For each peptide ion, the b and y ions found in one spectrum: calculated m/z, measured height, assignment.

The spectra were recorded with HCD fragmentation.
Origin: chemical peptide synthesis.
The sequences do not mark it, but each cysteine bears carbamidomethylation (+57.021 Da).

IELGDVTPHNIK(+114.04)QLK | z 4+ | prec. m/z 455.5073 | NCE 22
147.113   30 "y1"
243.134   270 "b2"
260.197   20 "y2"
356.218   30 "b3"
364.549   40 "y8(3+)"
388.255   20 "y3"
398.231   40 "y9(3+)"
413.239   10 "b4"
431.254   20 "y10(3+)"
488.604   30 "y12(3+)"
497.793   140 "y7(2+)"
526.298   240 "y13(3+)"
528.266   150 "b5"
546.320   999 "y8(2+)"
596.844   270 "y9(2+)"
627.335   150 "b6"
630.393   10 "y4"
646.378   90 "y10(2+)"
703.891   100 "y11(2+)"
732.402   280 "y12(2+)"
857.520   30 "y6"

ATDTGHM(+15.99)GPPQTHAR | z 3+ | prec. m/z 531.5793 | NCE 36
173.092   390 "b2"
175.119   220 "y1"
192.111   60 "y3(2+)"
242.635   60 "y4(2+)"
246.156   220 "y2"
288.119   30 "b3"
355.191   100 "y6(2+)"
383.215   260 "y3"
389.167   30 "b4"
394.156   40 "b8(2+)"
403.717   230 "y7(2+)"
432.228   60 "y8(2+)"
442.682   40 "b9(2+)"
484.263   549 "y4"
505.745   90 "y9(2+)"
574.275   180 "y10(2+)"
583.247   30 "b6"
602.786   150 "y11(2+)"
612.321   310 "y5"
653.309   210 "y12(2+)"
709.374   929 "y6"
710.823   190 "y13(2+)"
761.347   110 "y14(2+)"
787.304   170 "b8"
806.427   539 "y7"
863.448   999 "y8"
1010.484   200 "y9"

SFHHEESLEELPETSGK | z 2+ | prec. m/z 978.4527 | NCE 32
147.113   40 "y1"
204.134   140 "y2"
291.166   220 "y3"
372.167   420 "b3"
392.214   290 "y4"
484.217   20 "b8(2+)"
509.226   160 "b4"
521.257   60 "y5"
548.738   20 "b9(2+)"
613.260   100 "b10(2+)"
618.309   999 "y6"
638.268   190 "b5"
669.802   30 "b11(2+)"
731.393   150 "y7"
767.311   150 "b6"
792.873   160 "y14(2+)"
854.343   130 "b7"
860.436   70 "y8"
861.402   190 "y15(2+)"
934.937   10 "y16(2+)"
967.427   190 "b8"
989.479   80 "y9"
1096.469   120 "b9"
1102.563   40 "y10"
1189.595   80 "y11"
1225.512   240 "b10"
1318.637   90 "y12"
1338.596   260 "b11"
1447.680   120 "y13"
1564.691   30 "b13"
1584.739   110 "y14"

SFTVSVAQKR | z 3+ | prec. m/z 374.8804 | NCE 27
175.119   120 "y1"
235.108   130 "b2"
251.658   40 "y4(2+)"
301.193   50 "y5(2+)"
303.214   50 "y2"
336.155   20 "b3"
344.709   320 "y6(2+)"
394.243   190 "y7(2+)"
431.272   100 "y3"
444.767   290 "y8(2+)"
502.310   370 "y4"
518.301   30 "y9(2+)"
522.256   70 "b5"
601.378   150 "y5"
688.410   999 "y6"
787.478   50 "y7"

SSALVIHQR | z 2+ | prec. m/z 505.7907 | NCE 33
175.071   120 "b2"
175.119   140 "y1"
246.108   360 "b3"
277.164   60 "y4(2+)"
303.178   150 "y2"
326.698   120 "y5(2+)"
359.193   250 "b4"
383.240   140 "y6(2+)"
418.759   130 "y7(2+)"
440.236   509 "y3"
458.261   90 "b5"
462.275   60 "y8(2+)"
553.320   999 "y4"
571.345   10 "b6"
652.389   929 "y5"
708.404   10 "b7"
765.473   340 "y6"
836.510   210 "y7"
923.542   20 "y8"

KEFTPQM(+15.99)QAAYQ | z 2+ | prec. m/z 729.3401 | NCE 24
147.076   789 "y1"
258.145   40 "b2"
310.140   999 "y2"
381.177   120 "y3"
405.213   130 "b3"
452.214   60 "y4"
503.737   30 "b8(2+)"
506.261   519 "b4"
539.255   180 "b9(2+)"
574.774   250 "b10(2+)"
580.273   40 "y5"
656.306   230 "b11(2+)"
727.308   40 "y6"
731.372   70 "b6"
878.408   60 "b7"
952.419   370 "y8"
1006.466   70 "b8"
1053.467   70 "y9"
1077.503   170 "b9"
1148.541   589 "b10"
1311.604   250 "b11"

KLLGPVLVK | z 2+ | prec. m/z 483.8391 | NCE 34
147.113   441 "y1"
242.186   132 "b2"
246.181   206 "y2"
355.270   88 "b3"
359.265   176 "y3"
412.292   59 "b4"
555.386   147 "y5"
608.413   220 "b6"
612.408   514 "y6"
721.497   220 "b7"
725.492   999 "y7"
820.565   59 "b8"
838.576   470 "y8"